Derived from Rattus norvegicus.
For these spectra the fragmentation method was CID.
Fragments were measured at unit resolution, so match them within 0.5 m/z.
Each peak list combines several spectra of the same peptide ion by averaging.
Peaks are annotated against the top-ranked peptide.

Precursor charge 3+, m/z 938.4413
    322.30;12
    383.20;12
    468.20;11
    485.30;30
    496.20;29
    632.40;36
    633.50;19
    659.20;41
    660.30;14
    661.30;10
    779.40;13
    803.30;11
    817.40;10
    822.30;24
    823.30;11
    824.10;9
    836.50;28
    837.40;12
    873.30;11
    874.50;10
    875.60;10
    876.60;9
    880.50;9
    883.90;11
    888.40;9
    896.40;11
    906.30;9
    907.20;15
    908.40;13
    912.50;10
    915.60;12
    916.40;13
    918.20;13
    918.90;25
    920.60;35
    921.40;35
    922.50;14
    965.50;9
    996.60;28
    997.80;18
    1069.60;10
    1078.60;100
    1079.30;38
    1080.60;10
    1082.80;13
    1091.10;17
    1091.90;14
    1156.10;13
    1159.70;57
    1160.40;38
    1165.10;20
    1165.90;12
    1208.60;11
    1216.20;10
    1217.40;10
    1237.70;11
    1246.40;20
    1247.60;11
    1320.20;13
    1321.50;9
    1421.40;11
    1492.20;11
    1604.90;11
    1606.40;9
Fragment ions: 322.30 (y2), 383.20 (b4), 468.20 (y3-NH3 or a5), 485.30 (y3), 496.20 (b5), 632.40 (y4), 633.50 (y4 isotope), 659.20 (b6), 660.30 (b6 isotope), 779.40 (y5), 803.30 (b15++ or y13++), 822.30 (b7), 823.30 (b7 isotope), 836.50 (y6), 837.40 (y6 isotope), 965.50 (y7), 996.60 (y17++), 1156.10 (b21-H2O++), 1159.70 (y19++), 1165.10 (b21++), 1208.60 (y9), 1216.20 (y20++), 1237.70 (b22-H2O++), 1320.20 (b23++), 1321.50 (y10), 1604.90 (y13)
Candidate peptides:
1) Q[Gln->pyro-Glu]VGDLYYNTGDVLALDQEGFFYFR: confident
Theoretical neutral mass: 2812.3021 Da; Share of listed intensity explained: 43%; From protein: Long-chain fatty acid transport protein 5 (Slc27a5, Q9ES38); Location: 525-548; Order taken from the database: Q1-D4, N8-D11, V12-A14, D16-Q17